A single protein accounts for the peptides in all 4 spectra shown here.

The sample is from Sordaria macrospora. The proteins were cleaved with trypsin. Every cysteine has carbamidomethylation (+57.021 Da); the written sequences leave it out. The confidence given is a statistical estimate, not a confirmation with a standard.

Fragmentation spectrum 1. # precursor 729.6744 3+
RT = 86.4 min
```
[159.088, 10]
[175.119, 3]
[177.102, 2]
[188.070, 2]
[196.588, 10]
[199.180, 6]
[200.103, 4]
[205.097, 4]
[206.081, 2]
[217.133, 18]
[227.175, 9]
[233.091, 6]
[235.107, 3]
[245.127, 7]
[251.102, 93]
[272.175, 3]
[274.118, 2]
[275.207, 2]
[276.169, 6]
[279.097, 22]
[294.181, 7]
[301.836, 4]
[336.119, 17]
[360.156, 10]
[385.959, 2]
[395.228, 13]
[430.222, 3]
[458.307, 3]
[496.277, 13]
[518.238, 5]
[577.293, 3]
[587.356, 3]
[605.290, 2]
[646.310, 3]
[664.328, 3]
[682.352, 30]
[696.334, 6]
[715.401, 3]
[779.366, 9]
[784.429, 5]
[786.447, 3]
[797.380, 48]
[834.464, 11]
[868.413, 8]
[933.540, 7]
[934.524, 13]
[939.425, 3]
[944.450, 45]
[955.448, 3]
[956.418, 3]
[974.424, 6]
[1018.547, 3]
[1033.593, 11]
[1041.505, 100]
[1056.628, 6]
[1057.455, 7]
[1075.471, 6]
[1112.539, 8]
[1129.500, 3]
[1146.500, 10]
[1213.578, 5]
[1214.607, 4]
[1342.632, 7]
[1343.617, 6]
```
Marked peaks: 294.181 (y2 +FK) | 395.228 (y3 +T) | 496.277 (y4 +T) | 682.352 (y5 +W) | 797.380 (y6 +D) | 944.450 (y7 +F) | 1041.505 (y8 +P) | 1112.539 (y9 +A) | 1213.578 (y10 +T) | 1342.632 (y11 +E) | 279.097 (b2 +DY) | 336.119 (b3 +G) | 974.424 (b8) | 1075.471 (b9 +T) | 1146.500 (b10 +A) | 276.169 (y2-H2O) | 779.366 (y6-H2O) | 956.418 (b8-H2O) | 1057.455 (b9-H2O) | 251.102 (a2) | 177.102 (int GF-CO) | 205.097 (int GF) | 217.133 (int PF-CO) | 235.107 (int FS) | 245.127 (int PF) | 360.156 (int PFD)
Best match: DYGFSFKETAPFDWTTFK
Confidence: 99%
Competing matches: none

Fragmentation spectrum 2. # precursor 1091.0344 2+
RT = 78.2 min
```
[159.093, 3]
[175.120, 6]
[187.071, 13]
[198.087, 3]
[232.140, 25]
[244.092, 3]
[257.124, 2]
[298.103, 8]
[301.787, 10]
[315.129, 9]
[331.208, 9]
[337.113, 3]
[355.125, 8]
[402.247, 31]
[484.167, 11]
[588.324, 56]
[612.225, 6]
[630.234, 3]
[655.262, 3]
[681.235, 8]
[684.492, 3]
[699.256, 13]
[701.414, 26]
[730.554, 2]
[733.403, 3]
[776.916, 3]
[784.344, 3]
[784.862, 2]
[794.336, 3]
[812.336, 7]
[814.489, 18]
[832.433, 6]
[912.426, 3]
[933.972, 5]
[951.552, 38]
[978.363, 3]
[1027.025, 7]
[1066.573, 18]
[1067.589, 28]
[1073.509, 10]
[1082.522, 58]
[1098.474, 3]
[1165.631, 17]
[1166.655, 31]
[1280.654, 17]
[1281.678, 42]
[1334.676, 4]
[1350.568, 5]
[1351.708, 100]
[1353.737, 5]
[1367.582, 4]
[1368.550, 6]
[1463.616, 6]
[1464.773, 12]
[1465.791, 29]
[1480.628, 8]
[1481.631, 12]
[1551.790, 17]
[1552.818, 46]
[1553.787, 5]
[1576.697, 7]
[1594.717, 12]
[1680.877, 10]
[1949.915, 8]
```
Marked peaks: 175.120 (y1 +R) | 232.140 (y2 +G) | 331.208 (y3 +V) | 402.247 (y4 +A) | 588.324 (y5 +W) | 701.414 (y6 +I) | 814.489 (y7 +L) | 951.552 (y8 +H) | 1066.573 (y9 +D) | 1165.631 (y10 +V) | 1280.654 (y11 +D) | 1351.708 (y12 +A) | 1464.773 (y13 +I) | 187.071 (b2 +EG) | 630.234 (b6) | 1367.582 (b13) | 1480.628 (b14 +L) | 1949.915 (b18) | 1334.676 (y12-NH3) | 298.103 (b3-H2O) | 355.125 (b4-H2O) | 484.167 (b5-H2O) | 612.225 (b6-H2O) | 699.256 (b7-H2O) | 812.336 (b8-H2O) | 1098.474 (b11-NH3) | 1463.616 (b14-NH3) | 1576.697 (b15-NH3) | 1082.522 (p-NH3²⁺) | 244.092 (int GEG) | 315.129 (int GEQ) | 159.093 (Imm-W) | 1481.631 (b14 isotope)
Best match: EGEGEQSIADVDHLIWAVGR
Confidence: 99%
Competing matches: none

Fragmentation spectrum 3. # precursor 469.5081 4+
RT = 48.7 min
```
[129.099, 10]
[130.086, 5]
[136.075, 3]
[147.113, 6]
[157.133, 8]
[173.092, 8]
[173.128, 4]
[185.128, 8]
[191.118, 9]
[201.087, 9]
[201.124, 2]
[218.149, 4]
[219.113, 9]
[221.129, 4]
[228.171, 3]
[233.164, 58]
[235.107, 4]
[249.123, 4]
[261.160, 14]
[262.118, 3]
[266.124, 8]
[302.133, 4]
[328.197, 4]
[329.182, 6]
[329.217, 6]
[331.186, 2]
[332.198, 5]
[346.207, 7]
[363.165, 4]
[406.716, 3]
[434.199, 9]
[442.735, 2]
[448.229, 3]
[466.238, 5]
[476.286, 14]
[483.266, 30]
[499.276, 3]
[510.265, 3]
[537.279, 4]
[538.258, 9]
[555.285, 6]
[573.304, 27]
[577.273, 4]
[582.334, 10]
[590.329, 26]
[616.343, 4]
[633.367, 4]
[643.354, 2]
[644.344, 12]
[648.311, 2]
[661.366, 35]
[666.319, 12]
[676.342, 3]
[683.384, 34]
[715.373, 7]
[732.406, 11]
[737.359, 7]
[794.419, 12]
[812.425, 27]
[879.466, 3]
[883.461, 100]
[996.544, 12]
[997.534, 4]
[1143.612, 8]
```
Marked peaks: 147.113 (y1 +K) | 218.149 (y2 +A) | 346.207 (y3 +Q) | 483.266 (y4 +H) | 582.334 (y5 +V) | 683.384 (y6 +T) | 812.425 (y7 +E) | 406.716 (y7²⁺) | 883.461 (y8 +A) | 996.544 (y9 +I) | 1143.612 (y10 +F) | 643.354 (y12²⁺ +AA) | 228.171 (b2 +KV) | 329.217 (b3 +T) | 476.286 (b4 +F) | 590.329 (b5 +N) | 661.366 (b6 +A) | 331.186 (b6²⁺) | 732.406 (b7 +A) | 879.466 (b8 +F) | 130.086 (y1-NH3) | 201.124 (y2-NH3) | 328.197 (y3-H2O) | 329.182 (y3-NH3) | 466.238 (y4-NH3) | 794.419 (y7-H2O) | 573.304 (b5-NH3) | 644.344 (b6-NH3) | 715.373 (b7-NH3) | 633.367 (a6) | 157.133 (int IA-CO) | 173.092 (int AE-CO) | 185.128 (int IA) | 191.118 (int AF-CO) | 201.087 (int AE) | 219.113 (int AF) | 221.129 (int TF-CO) | 233.164 (int FI-CO) | 249.123 (int TF) | 261.160 (int FI) | 262.118 (int FN) | 266.124 (int HQ) | 302.133 (int AET) | 332.198 (int AFI) | 363.165 (int TFN) | 434.199 (int TFNA)
Best match: KVTFNAAFIAETVHQAK
Confidence: 99%
Competing matches: none

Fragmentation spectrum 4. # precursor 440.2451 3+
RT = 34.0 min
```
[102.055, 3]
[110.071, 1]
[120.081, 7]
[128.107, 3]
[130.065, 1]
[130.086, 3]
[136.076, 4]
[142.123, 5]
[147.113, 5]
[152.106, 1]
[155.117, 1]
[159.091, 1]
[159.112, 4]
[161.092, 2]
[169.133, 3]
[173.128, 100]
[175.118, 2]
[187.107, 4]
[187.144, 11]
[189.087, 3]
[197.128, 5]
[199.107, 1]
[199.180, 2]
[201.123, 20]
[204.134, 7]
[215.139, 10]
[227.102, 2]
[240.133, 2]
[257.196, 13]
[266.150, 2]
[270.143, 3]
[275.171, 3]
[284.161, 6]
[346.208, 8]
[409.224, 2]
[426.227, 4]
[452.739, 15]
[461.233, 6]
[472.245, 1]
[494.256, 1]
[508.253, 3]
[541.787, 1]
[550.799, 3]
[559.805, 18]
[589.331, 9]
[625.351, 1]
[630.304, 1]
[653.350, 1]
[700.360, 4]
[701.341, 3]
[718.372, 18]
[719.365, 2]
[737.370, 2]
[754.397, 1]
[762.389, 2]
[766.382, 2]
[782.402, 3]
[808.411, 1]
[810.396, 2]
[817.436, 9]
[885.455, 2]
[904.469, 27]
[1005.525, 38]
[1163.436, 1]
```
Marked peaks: 147.113 (y1 +K) | 204.134 (y2 +G) | 275.171 (y3 +A) | 346.208 (y4 +A) | 461.233 (y5 +D) | 589.331 (y6 +K) | 718.372 (y7 +E) | 817.436 (y8 +V) | 409.224 (y8²⁺) | 904.469 (y9 +S) | 452.739 (y9²⁺) | 1005.525 (y10 +T) | 559.805 (y11²⁺ +L) | 201.123 (b2 +SL) | 130.086 (y1-NH3) | 187.107 (y2-NH3) | 700.360 (y7-H2O) | 701.341 (y7-NH3) | 494.256 (y10-H2O²⁺) | 550.799 (y11-H2O²⁺) | 173.128 (a2) | 161.092 (int TS-CO) | 187.144 (int LT-CO) | 189.087 (int TS) | 197.128 (int LT-H2O) | 215.139 (int LT) | 102.055 (Imm-E)
Best match: SLLTSVEKDAAGK
Confidence: 99%
Competing matches: none

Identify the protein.
Glutathione reductase (SMACR_04094, A0A8S8ZM05).

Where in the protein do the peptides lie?
KVTFNAAFIAETVHQAK (90-106), DYGFSFKETAPFDWTTFK (107-124), SLLTSVEKDAAGK (274-286), EGEGEQSIADVDHLIWAVGR (293-312).

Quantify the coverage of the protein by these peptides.
68 of 503 amino acid residues (14%).